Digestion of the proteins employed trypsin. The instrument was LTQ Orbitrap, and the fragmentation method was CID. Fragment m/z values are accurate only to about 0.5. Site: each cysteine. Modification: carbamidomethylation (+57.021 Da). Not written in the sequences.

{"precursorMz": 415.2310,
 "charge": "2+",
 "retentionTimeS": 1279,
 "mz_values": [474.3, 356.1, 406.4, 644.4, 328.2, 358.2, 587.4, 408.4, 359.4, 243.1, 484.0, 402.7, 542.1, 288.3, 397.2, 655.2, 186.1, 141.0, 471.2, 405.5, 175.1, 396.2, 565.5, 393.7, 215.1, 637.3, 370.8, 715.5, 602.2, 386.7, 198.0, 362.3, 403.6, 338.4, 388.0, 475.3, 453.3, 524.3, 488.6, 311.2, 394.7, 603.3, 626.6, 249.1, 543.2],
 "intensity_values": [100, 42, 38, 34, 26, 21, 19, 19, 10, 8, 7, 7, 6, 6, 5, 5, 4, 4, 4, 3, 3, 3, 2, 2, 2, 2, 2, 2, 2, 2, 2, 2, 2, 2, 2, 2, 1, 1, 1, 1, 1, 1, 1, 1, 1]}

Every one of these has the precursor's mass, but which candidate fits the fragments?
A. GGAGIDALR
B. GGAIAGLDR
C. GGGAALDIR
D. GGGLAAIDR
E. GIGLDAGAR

A, namely GGAGIDALR. Matching b and y ions: 15 for A, 8 for B, 10 for C, 8 for D and 4 for E.

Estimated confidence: 0.99
Fragment matches: 175.1 (y1), 288.3 (y2), 474.3 (y4), 587.4 (y5), 644.4 (y6), 358.2 (y7(2+)), 186.1 (b3), 243.1 (b4), 356.1 (b5), 471.2 (b6), 655.2 (b8), 215.1 (a4), 328.2 (a5), 406.4 (precursor-H2O(2+)), 475.3 (y4 13C)